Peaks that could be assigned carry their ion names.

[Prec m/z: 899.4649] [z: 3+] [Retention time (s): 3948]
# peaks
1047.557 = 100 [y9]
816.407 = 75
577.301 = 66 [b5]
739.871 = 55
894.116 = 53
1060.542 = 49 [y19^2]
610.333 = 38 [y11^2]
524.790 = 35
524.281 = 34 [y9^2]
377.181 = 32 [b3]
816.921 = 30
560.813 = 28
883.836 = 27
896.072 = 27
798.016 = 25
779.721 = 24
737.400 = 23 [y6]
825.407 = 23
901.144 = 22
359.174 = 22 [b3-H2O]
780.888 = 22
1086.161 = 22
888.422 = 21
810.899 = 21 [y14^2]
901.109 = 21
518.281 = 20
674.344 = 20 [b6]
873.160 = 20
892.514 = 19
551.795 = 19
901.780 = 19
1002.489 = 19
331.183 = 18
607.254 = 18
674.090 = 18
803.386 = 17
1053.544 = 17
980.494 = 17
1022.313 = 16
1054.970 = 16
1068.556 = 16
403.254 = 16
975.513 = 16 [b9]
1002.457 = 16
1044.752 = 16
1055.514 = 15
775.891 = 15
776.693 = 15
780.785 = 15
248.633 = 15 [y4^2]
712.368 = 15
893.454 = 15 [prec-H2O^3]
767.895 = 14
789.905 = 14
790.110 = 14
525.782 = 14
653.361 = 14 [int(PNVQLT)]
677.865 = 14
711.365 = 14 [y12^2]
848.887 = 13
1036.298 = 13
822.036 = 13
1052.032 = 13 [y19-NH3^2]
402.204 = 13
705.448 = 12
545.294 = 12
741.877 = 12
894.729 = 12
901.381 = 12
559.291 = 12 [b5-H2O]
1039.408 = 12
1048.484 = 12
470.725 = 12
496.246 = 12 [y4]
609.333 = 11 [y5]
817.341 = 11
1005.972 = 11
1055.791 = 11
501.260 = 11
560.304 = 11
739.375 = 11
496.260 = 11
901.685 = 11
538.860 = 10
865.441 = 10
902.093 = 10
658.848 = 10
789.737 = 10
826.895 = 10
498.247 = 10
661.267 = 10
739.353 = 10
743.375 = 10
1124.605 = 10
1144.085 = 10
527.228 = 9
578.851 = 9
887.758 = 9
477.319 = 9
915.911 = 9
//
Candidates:
* FTQVTPTSLTAQW(ox)TAPNVQLTGYR: 35%
* something else: 65%
Measured neutral mass: 2695.373 Da

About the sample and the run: Origin (species): Bos taurus. Recorded for this sample: material: feces; setting: rewilded free-ranging herd, forest and coastal foraging; extract: microbial cell protein, in-gel tryptic digest. The sample was digested using trypsin. Acquisition instrument: timsTOF Pro.